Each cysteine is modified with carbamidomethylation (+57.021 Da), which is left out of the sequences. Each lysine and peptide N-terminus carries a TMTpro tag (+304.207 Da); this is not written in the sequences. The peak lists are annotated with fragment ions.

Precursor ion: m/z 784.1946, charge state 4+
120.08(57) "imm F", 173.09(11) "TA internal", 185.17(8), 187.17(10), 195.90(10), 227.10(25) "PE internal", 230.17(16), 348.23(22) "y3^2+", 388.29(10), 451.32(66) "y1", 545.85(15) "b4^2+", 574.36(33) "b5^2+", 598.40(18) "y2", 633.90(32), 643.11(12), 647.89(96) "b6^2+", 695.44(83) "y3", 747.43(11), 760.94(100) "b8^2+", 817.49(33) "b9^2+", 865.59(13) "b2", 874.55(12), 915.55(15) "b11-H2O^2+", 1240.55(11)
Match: KQPQGFPEILTAEDFEPFK [very high, 99%]
Mods: only the fixed ones; Theoretical neutral mass: 3132.7317 Da; Precursor mass error: +5.6 ppm; Explained intensity: 82%; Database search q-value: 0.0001

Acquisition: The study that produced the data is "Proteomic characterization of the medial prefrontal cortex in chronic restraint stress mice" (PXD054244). Taxon: Mus musculus. Enzyme: trypsin. Spectra were acquired on Orbitrap Fusion Lumos.